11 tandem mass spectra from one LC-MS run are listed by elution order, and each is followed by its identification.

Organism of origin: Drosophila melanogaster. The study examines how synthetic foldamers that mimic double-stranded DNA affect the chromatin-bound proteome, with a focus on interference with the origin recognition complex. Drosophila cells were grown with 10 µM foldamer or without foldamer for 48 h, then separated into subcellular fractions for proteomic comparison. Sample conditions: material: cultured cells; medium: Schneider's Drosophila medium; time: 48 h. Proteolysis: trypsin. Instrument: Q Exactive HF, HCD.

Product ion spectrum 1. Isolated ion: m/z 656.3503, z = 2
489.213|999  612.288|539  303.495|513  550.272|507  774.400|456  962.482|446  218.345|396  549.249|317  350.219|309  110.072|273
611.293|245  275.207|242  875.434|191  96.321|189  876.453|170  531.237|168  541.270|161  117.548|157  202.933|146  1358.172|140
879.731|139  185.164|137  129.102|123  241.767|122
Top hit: IVHSTPATDDKK (high, 90%)
PTMs: none; Chemical formula: C56H94N16O20; Bond coverage: 5 of 11
Labelled peaks: 275.207 y2, 774.400 y7, 875.434 y8, 962.482 y9, 550.272 y10 2+, 350.219 b3, 129.102 y1-H2O, 541.270 y10-H2O 2+, 185.164 a2, 110.072 imm(H)

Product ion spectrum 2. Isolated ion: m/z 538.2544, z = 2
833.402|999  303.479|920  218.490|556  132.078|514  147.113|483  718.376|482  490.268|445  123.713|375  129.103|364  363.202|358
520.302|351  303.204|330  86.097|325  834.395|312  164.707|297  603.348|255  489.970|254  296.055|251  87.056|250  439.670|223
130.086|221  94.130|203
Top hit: NQDDLSQGAK (very high, 99%)
PTMs: none; Chemical formula: C42H70N14O19; Bond coverage: 5 of 9
Labelled peaks: 147.113 y1, 490.268 y5, 603.348 y6, 718.376 y7, 833.402 y8, 129.103 y1-H2O, 130.086 y1-NH3, 87.056 a1, 86.097 imm(L/I)

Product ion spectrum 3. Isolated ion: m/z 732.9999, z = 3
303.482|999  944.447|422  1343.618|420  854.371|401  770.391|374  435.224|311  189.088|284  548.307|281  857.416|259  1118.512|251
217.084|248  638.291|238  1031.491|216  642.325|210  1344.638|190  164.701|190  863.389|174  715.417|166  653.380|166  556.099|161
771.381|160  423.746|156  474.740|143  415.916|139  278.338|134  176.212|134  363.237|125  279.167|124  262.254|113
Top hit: SESEGNHLPQSSSSGAAETGHK (high, 90%)
PTMs: none; Chemical formula: C87H137N29O38; Bond coverage: 8 of 21
Labelled peaks: 642.325 y6, 770.391 y8, 857.416 y9, 944.447 y10, 1031.491 y11, 1118.512 y12, 1343.618 y14, 217.084 b2, 854.371 b8, 189.088 a2

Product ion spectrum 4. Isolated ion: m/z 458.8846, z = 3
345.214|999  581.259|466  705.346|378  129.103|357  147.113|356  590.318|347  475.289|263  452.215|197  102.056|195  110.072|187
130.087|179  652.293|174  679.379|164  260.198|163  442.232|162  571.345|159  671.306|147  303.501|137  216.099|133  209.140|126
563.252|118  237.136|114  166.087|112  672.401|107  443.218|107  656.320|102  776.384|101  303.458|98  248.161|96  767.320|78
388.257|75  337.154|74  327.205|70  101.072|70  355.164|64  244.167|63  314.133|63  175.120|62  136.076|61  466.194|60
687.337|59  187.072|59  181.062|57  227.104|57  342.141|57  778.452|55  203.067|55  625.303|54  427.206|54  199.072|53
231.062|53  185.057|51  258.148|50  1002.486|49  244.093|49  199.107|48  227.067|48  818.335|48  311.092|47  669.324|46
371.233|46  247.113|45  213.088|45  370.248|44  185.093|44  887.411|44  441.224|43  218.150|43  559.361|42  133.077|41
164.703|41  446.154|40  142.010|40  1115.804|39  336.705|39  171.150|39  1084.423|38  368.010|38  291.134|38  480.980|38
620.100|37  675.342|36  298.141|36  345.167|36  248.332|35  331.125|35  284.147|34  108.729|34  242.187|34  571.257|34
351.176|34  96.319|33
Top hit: EDKPEADDSQLK (very high, 99%)
PTMs: none; Chemical formula: C56H91N15O25; Bond coverage: 8 of 11
Labelled peaks: 147.113 y1, 260.198 y2, 388.257 y3, 475.289 y4, 590.318 y5, 705.346 y6, 776.384 y7, 1002.486 y9, 129.103 y1-H2O, 130.087 y1-NH3, 242.187 y2-H2O, 370.248 y3-H2O, 371.233 y3-NH3, 687.337 y6-H2O, 887.411 y8-H2O, 227.067 b2-H2O, 355.164 b3-H2O, 452.215 b4-H2O, 227.104 b4-NH3 2+, 581.259 b5-H2O, 291.134 b5-H2O 2+, 652.293 b6-H2O, 767.320 b7-H2O, 102.056 a1, 298.141 internal-PEA, 331.125 internal-DSQ, 446.154 internal-DDSQ, 101.072 imm(Q)

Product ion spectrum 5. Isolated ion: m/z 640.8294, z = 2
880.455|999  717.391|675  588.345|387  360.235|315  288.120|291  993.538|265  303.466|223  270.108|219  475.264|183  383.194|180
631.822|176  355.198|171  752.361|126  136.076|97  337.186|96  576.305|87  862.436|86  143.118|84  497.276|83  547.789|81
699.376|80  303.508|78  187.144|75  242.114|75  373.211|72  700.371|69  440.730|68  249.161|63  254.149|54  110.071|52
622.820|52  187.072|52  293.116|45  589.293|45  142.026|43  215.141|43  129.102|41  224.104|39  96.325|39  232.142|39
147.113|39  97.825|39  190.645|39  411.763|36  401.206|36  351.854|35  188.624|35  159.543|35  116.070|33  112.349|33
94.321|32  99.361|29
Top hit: EGTLYELDGRK (very high, 99%)
PTMs: none; Chemical formula: C55H89N15O20; Bond coverage: 9 of 10
Labelled peaks: 147.113 y1, 360.235 y3, 475.264 y4, 588.345 y5, 717.391 y6, 880.455 y7, 440.730 y7 2+, 993.538 y8, 497.276 y8 2+, 547.789 y9 2+, 576.305 y10 2+, 187.072 b2, 288.120 b3, 401.206 b4, 129.102 y1-H2O, 699.376 y6-H2O, 700.371 y6-NH3, 862.436 y7-H2O, 270.108 b3-H2O, 383.194 b4-H2O, 373.211 a4, 631.822 parent-H2O 2+, 187.144 internal-TL-CO, 215.141 internal-TL, 293.116 internal-YE, 136.076 imm(Y)

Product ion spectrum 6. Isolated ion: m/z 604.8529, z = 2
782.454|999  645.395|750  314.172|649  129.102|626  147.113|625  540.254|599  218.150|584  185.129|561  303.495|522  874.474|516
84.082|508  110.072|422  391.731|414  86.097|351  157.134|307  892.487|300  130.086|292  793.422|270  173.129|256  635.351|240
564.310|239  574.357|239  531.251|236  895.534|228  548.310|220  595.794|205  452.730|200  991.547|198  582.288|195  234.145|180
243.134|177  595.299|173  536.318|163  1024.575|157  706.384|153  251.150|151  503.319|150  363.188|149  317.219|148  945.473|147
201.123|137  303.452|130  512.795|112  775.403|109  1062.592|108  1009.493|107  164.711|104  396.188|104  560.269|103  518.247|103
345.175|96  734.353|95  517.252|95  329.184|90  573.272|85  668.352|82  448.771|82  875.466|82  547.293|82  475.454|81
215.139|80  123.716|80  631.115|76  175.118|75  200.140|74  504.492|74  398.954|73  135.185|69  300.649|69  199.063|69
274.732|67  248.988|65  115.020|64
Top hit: LAELHAASVVAK (very high, 99%)
PTMs: none; Chemical formula: C54H93N15O16; Bond coverage: 11 of 11
Labelled peaks: 147.113 y1, 218.150 y2, 317.219 y3, 503.319 y5, 574.357 y6, 645.395 y7, 782.454 y8, 391.731 y8 2+, 895.534 y9, 1024.575 y10, 512.795 y10 2+, 548.310 y11 2+, 185.129 b2, 314.172 b3, 564.310 b5, 635.351 b6, 706.384 b7, 793.422 b8, 892.487 b9, 991.547 b10, 1062.592 b11, 129.102 y1-H2O, 130.086 y1-NH3, 200.140 y2-H2O, 201.123 y2-NH3, 775.403 b8-H2O, 874.474 b9-H2O, 157.134 a2, 536.318 a5, 215.139 internal-EL-CO, 243.134 internal-EL, 251.150 internal-LH, 329.184 internal-AASV, 84.082 imm(K-NH3), 86.097 imm(L/I), 110.072 imm(H)

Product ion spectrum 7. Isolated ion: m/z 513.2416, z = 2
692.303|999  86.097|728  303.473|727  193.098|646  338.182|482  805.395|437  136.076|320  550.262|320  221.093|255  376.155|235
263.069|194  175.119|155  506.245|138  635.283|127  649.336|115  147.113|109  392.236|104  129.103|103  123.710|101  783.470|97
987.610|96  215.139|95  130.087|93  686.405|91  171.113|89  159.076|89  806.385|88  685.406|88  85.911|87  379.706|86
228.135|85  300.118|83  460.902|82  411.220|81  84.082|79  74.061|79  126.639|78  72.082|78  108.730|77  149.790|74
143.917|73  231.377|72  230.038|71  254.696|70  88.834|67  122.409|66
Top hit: GYLGEC[+58.0055]GIR (high, 90%)
Labelled peaks: 175.119 y1, 506.245 y4, 635.283 y5, 692.303 y6, 805.395 y7, 221.093 b2, 193.098 a2, 171.113 internal-LG, 86.097 imm(L/I), 136.076 imm(Y)

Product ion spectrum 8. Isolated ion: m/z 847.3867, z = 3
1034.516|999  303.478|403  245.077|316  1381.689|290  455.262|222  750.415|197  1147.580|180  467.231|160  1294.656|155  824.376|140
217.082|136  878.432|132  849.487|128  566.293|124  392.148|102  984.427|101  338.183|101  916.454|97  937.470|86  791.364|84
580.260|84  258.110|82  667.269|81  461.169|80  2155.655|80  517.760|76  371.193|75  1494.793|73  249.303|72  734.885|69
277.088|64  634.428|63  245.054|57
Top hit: DEFSYQEM[+15.9949]ISFLPLC[+58.0055]AHPNPK (high, 90%)
Labelled peaks: 455.262 y4, 824.376 y7, 937.470 y8, 1034.516 y9, 517.760 y9 2+, 1147.580 y10, 1294.656 y11, 1381.689 y12, 1494.793 y13, 245.077 b2, 392.148 b3, 461.169 b4-H2O, 217.082 a2, 258.110 internal-QE, 277.088 internal-EM[+15.9949], 580.260 internal-PLC[+58.0055]AH

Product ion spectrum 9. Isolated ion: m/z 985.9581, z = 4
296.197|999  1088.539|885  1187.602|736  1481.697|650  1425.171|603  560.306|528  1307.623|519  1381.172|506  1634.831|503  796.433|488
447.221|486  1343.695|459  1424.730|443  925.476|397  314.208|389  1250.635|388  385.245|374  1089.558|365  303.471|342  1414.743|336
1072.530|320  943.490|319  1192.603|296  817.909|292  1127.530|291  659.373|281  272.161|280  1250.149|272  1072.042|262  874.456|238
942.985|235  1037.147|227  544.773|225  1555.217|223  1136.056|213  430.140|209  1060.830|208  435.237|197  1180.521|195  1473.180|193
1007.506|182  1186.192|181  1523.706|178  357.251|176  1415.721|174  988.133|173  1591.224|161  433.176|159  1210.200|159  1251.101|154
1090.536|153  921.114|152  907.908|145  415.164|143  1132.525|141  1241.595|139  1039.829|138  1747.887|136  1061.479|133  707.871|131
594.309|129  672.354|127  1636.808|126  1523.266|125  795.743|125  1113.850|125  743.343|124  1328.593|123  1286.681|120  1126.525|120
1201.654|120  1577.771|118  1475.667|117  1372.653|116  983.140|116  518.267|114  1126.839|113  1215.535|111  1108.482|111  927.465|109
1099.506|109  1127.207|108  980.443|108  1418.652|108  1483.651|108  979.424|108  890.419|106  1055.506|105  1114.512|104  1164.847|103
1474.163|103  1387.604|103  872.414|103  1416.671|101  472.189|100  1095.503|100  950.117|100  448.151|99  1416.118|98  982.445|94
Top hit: LSLAC[+58.0055]GGTAM[+15.9949]NSFDDLQEEHLGYAGVVYEHVLGENK (high, 90%)
Labelled peaks: 447.221 y4, 560.306 y5, 659.373 y6, 796.433 y7, 925.476 y8, 1088.539 y9, 544.773 y9 2+, 1187.602 y10, 594.309 y10 2+, 1286.681 y11, 1343.695 y12, 672.354 y12 2+, 1414.743 y13, 707.871 y13 2+, 1634.831 y15, 817.909 y15 2+, 1747.887 y16, 874.456 y16 2+, 942.985 y17 2+, 1007.506 y18 2+, 1072.042 y19 2+, 1136.056 y20 2+, 1192.603 y21 2+, 1307.623 y23 2+, 1381.172 y24 2+, 921.114 y24 3+, 950.117 y25 3+, 1481.697 y26 2+, 988.133 y26 3+, 1555.217 y27 2+, 1037.147 y27 3+, 1060.830 y28 3+, 1132.525 y31 3+, 1186.192 y32 3+, 314.208 b3, 385.245 b4, 979.424 b10, 1127.530 y20-NH3 2+, 1241.595 y22-NH3 2+, 1372.653 y24-NH3 2+, 1473.180 y26-NH3 2+, 296.197 b3-H2O, 743.343 b8-H2O, 357.251 a4, 272.161 internal-SLA, 433.176 internal-SLAC[+58.0055], 943.490 y17 2+ M+1

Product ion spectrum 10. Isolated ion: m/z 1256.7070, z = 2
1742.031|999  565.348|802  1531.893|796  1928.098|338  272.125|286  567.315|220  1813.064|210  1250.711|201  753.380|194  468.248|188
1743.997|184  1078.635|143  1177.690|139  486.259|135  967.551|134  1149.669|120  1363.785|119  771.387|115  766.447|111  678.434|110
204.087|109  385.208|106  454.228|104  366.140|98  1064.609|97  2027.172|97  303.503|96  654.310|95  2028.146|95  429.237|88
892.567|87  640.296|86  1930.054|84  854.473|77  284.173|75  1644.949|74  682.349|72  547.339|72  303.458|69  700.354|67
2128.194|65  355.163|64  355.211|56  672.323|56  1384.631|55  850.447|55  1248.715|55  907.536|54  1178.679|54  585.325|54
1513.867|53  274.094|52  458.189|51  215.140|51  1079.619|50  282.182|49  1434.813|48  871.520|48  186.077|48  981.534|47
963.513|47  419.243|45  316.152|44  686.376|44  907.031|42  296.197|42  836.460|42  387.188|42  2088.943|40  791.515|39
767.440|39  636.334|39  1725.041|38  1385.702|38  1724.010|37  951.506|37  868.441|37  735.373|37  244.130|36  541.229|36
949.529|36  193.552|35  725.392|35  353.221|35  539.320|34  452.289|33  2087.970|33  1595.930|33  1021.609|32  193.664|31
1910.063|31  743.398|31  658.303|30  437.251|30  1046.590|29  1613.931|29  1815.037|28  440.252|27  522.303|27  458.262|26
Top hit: DGVLTVDAPLPALTAGETLIPIAHK (very high, 99%)
PTMs: none; Chemical formula: C114H190N28O35; Bond coverage: 19 of 24
Labelled peaks: 284.173 y2, 355.211 y3, 565.348 y5, 678.434 y6, 791.515 y7, 892.567 y8, 1021.609 y9, 1078.635 y10, 1149.669 y11, 1250.711 y12, 1363.785 y13, 1531.893 y15, 766.447 y15 2+, 1644.949 y16, 1742.031 y17, 871.520 y17 2+, 1813.064 y18, 907.031 y18 2+, 1928.098 y19, 2027.172 y20, 2128.194 y21, 1064.609 y21 2+, 272.125 b3, 385.208 b4, 486.259 b5, 585.325 b6, 700.354 b7, 771.387 b8, 868.441 b9, 981.534 b10, 1513.867 y15-H2O, 1724.010 y17-H2O, 1910.063 y19-H2O, 468.248 b5-H2O, 567.315 b6-H2O, 682.349 b7-H2O, 753.380 b8-H2O, 850.447 b9-H2O, 963.513 b10-H2O, 1930.054 b20-H2O, 244.130 a3, 458.262 a5, 743.398 a8, 215.140 internal-LT, 282.182 internal-APL, 316.152 internal-TVD, 387.188 internal-TVDA, 419.243 internal-PIAH, 429.237 internal-LTVD, 907.536 y18 2+ M+1

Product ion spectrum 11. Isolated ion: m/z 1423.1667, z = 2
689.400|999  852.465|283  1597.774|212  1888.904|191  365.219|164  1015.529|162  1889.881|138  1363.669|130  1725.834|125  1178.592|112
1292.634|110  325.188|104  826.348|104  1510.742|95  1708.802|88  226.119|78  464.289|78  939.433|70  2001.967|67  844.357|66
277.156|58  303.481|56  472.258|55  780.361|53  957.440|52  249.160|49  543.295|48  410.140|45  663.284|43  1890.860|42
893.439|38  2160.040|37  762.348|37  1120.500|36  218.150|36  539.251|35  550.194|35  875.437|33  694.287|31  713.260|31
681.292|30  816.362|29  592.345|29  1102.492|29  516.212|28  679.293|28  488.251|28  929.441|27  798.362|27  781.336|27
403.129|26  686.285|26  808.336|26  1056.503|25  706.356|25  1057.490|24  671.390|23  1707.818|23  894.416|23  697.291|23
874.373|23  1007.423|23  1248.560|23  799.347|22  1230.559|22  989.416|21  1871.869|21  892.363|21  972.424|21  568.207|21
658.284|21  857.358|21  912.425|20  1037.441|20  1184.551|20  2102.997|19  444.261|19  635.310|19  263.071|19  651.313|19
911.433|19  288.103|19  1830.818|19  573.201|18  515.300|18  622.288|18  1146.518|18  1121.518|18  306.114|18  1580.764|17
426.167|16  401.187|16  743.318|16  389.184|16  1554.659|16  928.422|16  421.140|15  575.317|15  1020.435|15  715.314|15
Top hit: LYFDM[Oxidation]GTLYQSFANYYYPQVFAK (very high, 99%)
PTMs: oxidation on M5; Chemical formula: C138H185N27O37S; Bond coverage: 18 of 22
Labelled peaks: 218.150 y2, 365.219 y3, 464.289 y4, 592.345 y5, 689.400 y6, 852.465 y7, 1015.529 y8, 1178.592 y9, 1292.634 y10, 1363.669 y11, 1510.742 y12, 1597.774 y13, 1725.834 y14, 1888.904 y15, 2001.967 y16, 2160.040 y18, 277.156 b2, 539.251 b4, 686.285 b5, 844.357 b7, 957.440 b8, 1120.500 b9, 1248.560 b10, 1830.818 b15, 575.317 y5-NH3, 1707.818 y14-H2O, 1708.802 y14-NH3, 1871.869 y15-NH3, 622.288 b5-CH4SO, 780.361 b7-CH4SO, 826.348 b7-H2O, 893.439 b8-CH4SO, 939.433 b8-H2O, 1056.503 b9-CH4SO, 1102.492 b9-H2O, 1230.559 b10-H2O, 249.160 a2, 816.362 a7, 929.441 a8, 226.119 internal-PQ, 263.071 internal-DM[Oxidation], 288.103 internal-M[Oxidation]GT-H2O, 306.114 internal-M[Oxidation]GT, 325.188 internal-PQV, 389.184 internal-YPQ, 410.140 internal-FDM[Oxidation], 421.140 internal-DM[Oxidation]GT, 426.167 internal-YFD, 472.258 internal-PQVF, 488.251 internal-YPQV, 543.295 internal-PQVFA, 573.201 internal-YFDM[Oxidation]